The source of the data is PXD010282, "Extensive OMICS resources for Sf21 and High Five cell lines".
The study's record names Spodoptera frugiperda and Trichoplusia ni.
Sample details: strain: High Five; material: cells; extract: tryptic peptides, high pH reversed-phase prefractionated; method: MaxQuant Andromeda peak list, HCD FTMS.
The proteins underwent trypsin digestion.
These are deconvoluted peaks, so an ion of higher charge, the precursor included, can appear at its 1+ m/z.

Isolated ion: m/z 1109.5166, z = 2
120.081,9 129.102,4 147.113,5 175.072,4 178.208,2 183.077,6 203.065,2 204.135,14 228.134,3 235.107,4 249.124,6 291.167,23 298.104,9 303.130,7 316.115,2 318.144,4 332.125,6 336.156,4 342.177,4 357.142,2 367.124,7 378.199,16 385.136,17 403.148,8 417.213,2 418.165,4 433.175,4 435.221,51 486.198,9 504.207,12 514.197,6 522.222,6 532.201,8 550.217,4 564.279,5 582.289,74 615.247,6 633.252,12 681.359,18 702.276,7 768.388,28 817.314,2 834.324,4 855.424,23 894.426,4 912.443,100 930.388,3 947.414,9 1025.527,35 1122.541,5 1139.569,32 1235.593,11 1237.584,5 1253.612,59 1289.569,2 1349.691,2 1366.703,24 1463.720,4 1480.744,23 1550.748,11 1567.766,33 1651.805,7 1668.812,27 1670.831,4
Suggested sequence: EADSFTSNLNNLGSSVFGSSGK
Match confidence: 99%
Mods: none | Monoisotopic mass: 2217.0186 Da | Precursor mass error: +0.0 ppm | Precursor neutral mass: 2217.019 Da | Order not fixed by the main ion series: E1-D3
Annotation: y(1) at 147.113 | y(2) at 204.135 | y(3) at 291.167 | y(4) at 378.199 | y(5) at 435.221 | y(6) at 582.289 | y(7) at 681.359 | y(8) at 768.388 | y(9) at 855.424 | y(10) at 912.443 | y(11) at 1025.527 | y(12) at 1139.569 | y(13) at 1253.612 | y(14) at 1366.703 | y(15) at 1480.744 | y(16) at 1567.766 | y(17) at 1668.812 | b(3) at 316.115 | b(4) at 403.148 | b(5) at 550.217 | y(1)-H2O at 129.102 | y(5)-H2O at 417.213 | y(6)-H2O at 564.279 | y(10)-H2O at 894.426 | y(12)-NH3 at 1122.541 | y(13)-H2O at 1235.593 | y(15)-NH3 at 1463.720 | y(16)-NH3 at 1550.748 | y(17)-NH3 at 1651.805 | b(2)-H2O at 183.077 | b(3)-H2O at 298.104 | b(4)-H2O at 385.136 | b(5)-H2O at 532.201 | b(6)-H2O at 633.252 | b(8)-H2O at 834.324 | b(9)-H2O at 947.414 | b(12)-NH3 at 1289.569 | a(5) at 522.222 | SS internal at 175.072 | DS internal at 203.065 | NL internal at 228.134 | SF internal at 235.107 | FT internal at 249.124 | TSN internal at 303.130 | SFT-H2O internal at 318.144 | SFT internal at 336.156 | NLN internal at 342.177 | immonium F at 120.081